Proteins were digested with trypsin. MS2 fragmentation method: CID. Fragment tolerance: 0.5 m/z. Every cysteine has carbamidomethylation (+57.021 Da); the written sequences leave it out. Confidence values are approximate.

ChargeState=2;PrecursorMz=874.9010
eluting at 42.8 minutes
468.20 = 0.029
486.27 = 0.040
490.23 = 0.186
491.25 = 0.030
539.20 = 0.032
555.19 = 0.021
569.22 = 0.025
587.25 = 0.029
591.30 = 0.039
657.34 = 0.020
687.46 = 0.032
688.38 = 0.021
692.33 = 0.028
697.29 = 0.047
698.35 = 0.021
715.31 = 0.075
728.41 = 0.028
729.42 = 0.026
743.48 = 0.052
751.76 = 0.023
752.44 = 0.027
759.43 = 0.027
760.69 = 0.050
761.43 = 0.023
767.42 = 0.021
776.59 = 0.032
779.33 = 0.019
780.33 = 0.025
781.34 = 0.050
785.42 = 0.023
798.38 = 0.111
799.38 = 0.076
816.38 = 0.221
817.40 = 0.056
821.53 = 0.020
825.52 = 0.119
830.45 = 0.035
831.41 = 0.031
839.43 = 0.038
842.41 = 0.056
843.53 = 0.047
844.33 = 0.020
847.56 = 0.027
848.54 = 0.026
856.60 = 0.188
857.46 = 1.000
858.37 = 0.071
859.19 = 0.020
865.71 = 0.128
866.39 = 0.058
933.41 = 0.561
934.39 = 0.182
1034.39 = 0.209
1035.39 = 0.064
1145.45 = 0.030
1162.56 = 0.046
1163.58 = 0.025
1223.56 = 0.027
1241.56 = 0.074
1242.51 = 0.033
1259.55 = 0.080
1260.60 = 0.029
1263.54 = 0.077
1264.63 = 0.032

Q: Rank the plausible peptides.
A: LDQETQTPGSTTPMDK 99%

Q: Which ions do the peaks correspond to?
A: 490.23 is y4 | 591.30 is y5 | 692.33 is y6 | 779.33 is y7 | 933.41 is y9 | 1034.39 is y10 | 1162.56 is y11 | 1263.54 is y12 | 486.27 is b4 | 587.25 is b5 | 715.31 is b6 | 816.38 is b7 | 1259.55 is b12 | 1145.45 is y11-NH3 | 468.20 is b4-H2O | 569.22 is b5-H2O | 697.29 is b6-H2O | 798.38 is b7-H2O | 1241.56 is b12-H2O | 865.71 is prec-H2O++ | 491.25 is y4 isotope | 817.40 is b7 isotope | 934.39 is y9 isotope | 1035.39 is y10 isotope | 1163.58 is y11 isotope | 1260.60 is b12 isotope | 1264.63 is y12 isotope

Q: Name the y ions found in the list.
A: y4, y5, y6, y7, y9, y10, y11 and y12.

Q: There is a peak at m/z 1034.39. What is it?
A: For m/z 1034.39, the assignment is y10: the last 10 residues (TPGSTTPMDK), charge 1+.